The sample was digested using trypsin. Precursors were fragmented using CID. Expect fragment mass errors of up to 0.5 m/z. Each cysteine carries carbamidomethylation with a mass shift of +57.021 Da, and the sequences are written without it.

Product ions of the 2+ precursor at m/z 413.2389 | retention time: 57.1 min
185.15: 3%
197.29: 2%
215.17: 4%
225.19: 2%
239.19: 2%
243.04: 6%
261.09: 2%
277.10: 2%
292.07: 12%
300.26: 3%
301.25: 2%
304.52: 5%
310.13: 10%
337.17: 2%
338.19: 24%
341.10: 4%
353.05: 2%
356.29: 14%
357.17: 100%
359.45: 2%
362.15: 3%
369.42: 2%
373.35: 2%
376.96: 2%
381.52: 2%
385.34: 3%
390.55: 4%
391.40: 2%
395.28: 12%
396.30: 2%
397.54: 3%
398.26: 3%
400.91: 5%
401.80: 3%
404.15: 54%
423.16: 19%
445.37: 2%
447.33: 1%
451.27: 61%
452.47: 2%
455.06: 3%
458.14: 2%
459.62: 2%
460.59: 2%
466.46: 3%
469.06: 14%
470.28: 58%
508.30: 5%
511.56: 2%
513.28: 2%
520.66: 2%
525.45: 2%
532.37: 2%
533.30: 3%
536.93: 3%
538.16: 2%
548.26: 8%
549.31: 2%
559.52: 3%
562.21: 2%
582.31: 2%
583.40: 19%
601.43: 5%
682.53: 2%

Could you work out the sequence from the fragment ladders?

With a charge of 2+, the precursor at m/z 413.2389 amounts to 824.463 Da as a neutral molecule.

y series, read from the C-terminus, beginning at water plus a proton (19.018):
y ion 185.15: +166.13 = a gap, not read here
y ion 300.26: +115.11 = D
y ion 357.17: +56.91 = G
y ion 470.28: +113.11 = L/I
y ion 583.40: +113.12 = L/I
Difference between MH+ and the last y ion: 242.07 = perhaps E + L/I, or K/Q + N (order unknown)

b series, N-terminal end first, starting from the mass of a proton (1.007):
b2 243.04: +242.03 = perhaps E + L/I, or K/Q + N (order unknown)
b3 356.29: +113.25 = L/I

These singly charged ions give only part of the sequence: <242.03>LLGD<166.13>. Any L could be I.

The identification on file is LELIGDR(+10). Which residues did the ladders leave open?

242.03: LE, 242.127 by calculation
166.13: R(+10), 166.109 by calculation
Calculated mass 824.463 Da; observed 824.463 Da.

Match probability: 0.95
Matched peaks:
y1	185.15
a2	215.17
b2	243.04
y5²⁺	292.07
y2	300.26
b3-H2O	338.19
b3	356.29
y3	357.17
precursor-H2O²⁺	404.15
b4-H2O	451.27
y4	470.28
b5-H2O	508.30
y5	583.40